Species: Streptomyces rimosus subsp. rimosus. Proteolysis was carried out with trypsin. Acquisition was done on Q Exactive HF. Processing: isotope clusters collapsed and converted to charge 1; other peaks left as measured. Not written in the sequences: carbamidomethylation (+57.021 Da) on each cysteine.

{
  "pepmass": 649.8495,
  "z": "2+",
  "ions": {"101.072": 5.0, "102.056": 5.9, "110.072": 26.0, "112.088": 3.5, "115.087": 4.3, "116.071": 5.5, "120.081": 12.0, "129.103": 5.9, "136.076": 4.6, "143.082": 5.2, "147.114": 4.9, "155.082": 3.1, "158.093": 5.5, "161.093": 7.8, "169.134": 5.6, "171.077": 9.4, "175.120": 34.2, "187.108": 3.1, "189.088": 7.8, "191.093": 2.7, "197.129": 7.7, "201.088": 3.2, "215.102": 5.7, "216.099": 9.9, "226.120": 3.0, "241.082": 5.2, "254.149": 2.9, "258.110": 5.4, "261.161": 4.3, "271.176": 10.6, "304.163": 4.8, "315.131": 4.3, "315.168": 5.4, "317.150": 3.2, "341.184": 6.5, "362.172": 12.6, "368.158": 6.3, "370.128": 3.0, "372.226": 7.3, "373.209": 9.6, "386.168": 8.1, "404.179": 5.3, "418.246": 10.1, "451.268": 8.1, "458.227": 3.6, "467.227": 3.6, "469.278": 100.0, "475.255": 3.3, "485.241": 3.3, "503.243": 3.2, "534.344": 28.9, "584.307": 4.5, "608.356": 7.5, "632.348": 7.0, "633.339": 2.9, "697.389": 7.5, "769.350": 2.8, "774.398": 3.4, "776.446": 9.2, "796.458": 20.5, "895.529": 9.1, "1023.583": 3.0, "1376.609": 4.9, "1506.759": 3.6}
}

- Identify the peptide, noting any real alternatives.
  STSGAVVLDPPGAK
Confidence: 99%

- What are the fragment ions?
  y1-18 = 129.10; y1 = 147.11; a2 = 161.09; b2-18 = 171.08; b2 = 189.09; int SGA = 216.10; int PGA = 226.12; b3-18 = 258.11; b4-18 = 315.13; int SGAV = 315.17; y4 = 372.23; b5-18 = 386.17; b5 = 404.18; y5 = 469.28; a6 = 475.26; b6-18 = 485.24; b6 = 503.24; y6 = 584.31; y7 = 697.39; y8 = 796.46; y9 = 895.53; y11 = 1023.58

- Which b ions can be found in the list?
  b2, b5 and b6.